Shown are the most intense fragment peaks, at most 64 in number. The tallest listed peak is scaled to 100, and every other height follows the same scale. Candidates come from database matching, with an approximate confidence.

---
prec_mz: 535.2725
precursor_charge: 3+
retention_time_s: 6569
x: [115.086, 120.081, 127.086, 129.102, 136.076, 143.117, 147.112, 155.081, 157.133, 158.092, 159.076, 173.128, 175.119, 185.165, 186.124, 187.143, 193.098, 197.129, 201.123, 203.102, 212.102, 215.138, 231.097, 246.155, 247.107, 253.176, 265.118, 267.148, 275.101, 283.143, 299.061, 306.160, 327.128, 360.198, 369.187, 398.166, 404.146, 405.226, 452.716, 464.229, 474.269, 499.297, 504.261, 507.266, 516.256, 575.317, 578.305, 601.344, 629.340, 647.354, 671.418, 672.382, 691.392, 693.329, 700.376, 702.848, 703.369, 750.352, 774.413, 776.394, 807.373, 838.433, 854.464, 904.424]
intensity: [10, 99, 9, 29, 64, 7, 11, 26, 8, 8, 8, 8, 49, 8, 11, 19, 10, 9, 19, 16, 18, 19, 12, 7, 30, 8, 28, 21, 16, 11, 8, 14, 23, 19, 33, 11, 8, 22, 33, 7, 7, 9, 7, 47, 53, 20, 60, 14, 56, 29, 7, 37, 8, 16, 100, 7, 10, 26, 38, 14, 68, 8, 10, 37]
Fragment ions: y1 +R 175.119 | y3 +GQ 360.198 | y4 +F 507.266 | y5 +A 578.305 | y6 +N[+0.9840] 693.329 | y7 +G 750.352 | y8 +G 807.373 | y9 +P 904.424 | y9²⁺ 452.716 | b3 +RPD 369.187 | b4 +F 516.256 | b5 +I 629.340 | b6 +A 700.376 | y1-NH3 158.092 | a5 601.344 | a6 672.382 | int PG-CO 127.086 | int PG 155.081 | int PGG 212.102 | int PGGN[+0.9840] 327.128 | int PGGN[+0.9840]A 398.166 | imm F 120.081
Peptide matches: {"RPDFIAPGGN[+0.9840]AFGQR": "secure, 99%"}
Precursor mass error: +3.4 ppm; Measured neutral mass: 1602.796 Da

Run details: Digestion protease: trypsin. The instrument was Q Exactive, and the fragmentation method was HCD.